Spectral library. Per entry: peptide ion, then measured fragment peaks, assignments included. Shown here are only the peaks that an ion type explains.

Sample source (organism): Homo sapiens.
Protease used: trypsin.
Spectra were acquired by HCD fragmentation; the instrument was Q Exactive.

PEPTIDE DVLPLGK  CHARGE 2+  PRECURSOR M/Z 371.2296
- [70.066, 20] = Imm-P
- [72.081, 25] = Imm-V
- [84.081, 9] = Imm-K-NH3
- [86.097, 100] = Imm-L/I
- [88.040, 4] = a1
- [129.102, 13] = y1-H2O
- [147.113, 6] = y1
- [183.149, 13] = int LP-CO
- [186.123, 5] = y2-H2O
- [187.108, 62] = a2
- [204.134, 20] = y2
- [207.640, 5] = y4++
- [211.144, 12] = int LP
- [215.102, 16] = b2
- [317.218, 8] = y3
- [414.270, 18] = y4
- [527.354, 9] = y5
Confidence in the match: 98%